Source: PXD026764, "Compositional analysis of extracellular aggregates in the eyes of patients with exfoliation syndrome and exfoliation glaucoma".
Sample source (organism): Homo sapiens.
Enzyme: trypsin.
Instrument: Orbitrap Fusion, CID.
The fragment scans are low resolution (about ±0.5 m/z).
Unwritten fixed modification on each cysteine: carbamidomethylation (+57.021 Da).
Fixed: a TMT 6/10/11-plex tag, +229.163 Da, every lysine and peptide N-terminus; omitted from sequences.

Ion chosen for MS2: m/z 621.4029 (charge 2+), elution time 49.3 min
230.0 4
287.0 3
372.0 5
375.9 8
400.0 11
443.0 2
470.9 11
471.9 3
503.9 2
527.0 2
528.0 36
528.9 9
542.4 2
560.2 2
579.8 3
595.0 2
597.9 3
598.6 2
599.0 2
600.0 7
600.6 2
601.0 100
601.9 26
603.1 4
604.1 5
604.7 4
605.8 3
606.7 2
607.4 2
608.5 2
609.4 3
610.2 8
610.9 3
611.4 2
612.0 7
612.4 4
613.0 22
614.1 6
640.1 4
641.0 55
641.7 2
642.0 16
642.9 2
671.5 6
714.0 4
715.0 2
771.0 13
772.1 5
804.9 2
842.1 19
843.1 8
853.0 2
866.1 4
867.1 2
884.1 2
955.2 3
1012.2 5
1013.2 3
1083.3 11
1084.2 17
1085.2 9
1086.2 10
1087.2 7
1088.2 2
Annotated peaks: {"y1": 375.9, "y2": 503.9, "y3": 601.0, "y4": 714.0, "y5": 771.0, "y6": 842.1, "b1": 287.0, "b2": 400.0, "b3": 470.9, "b4": 528.0, "b5": 641.0, "b7": 866.1, "a2": 372.0, "a3": 443.0, "b3 M+1": 471.9, "b4 M+1": 528.9, "y3 M+1": 601.9, "y4 M+1": 715.0, "y5 M+1": 772.1, "y6 M+1": 843.1, "b7 M+1": 867.1}
ID: GIAGIPQK, 98%
PTMs: only the fixed ones
Molecular formula: C51[13C]8H102N12[15N]2O14
Calculated monoisotopic mass: 1240.7909 Da
Mass error: +0.3 ppm
Bond coverage: 7 of 7
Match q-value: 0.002
From protein: Collagen alpha-2(IV) chain (COL4A2, P08572)
Location: 1389-1396
Observed mass: 1240.791 Da
Residues whose order the peaks leave open: none